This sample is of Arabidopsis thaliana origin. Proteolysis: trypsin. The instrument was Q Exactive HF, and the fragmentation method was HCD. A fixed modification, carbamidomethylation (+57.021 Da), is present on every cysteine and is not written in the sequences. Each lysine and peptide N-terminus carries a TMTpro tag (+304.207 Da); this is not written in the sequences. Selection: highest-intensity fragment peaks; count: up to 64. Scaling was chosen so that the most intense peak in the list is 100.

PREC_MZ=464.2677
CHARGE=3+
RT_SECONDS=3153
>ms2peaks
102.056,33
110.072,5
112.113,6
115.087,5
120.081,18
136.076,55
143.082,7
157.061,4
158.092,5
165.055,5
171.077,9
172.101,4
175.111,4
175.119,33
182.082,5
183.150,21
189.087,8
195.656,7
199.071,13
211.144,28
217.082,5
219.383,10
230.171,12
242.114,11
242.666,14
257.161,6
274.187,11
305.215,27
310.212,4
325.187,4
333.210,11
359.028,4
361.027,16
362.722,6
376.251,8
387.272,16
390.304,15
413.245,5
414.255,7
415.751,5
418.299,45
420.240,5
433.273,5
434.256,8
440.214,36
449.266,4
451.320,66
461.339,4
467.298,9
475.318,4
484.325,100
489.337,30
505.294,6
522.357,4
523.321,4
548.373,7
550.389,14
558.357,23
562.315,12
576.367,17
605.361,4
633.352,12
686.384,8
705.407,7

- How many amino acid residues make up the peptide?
  10 residues in total.

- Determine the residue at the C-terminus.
  It is arginine (R).

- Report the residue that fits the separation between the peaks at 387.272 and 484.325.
  The spacing comes out at 97.053. That corresponds to proline (P), residue mass 97.053.

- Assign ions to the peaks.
  175.12: y1 +R | 274.19: y2 +V | 387.27: y3 +L | 484.33: y4 +P | 242.67: y4(2+) | 686.38: y6 +SD | 418.30: b1 +I | 489.34: b2 +A | 576.37: b3 +S | 705.41: b4 +E | 158.09: y1-NH3 | 257.16: y2-NH3 | 467.30: y4-NH3 | 558.36: b3-H2O | 390.30: a1 | 461.34: a2 | 548.37: a3 | 310.21: PLV internal | 102.06: Imm-E | 305.22: intact tag

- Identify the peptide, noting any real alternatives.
  IASESDPLVR (confidence 99%)

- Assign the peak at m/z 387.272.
  m/z 387.272 is assigned as y3, that is, the last 3 residues (LVR), charge 1+.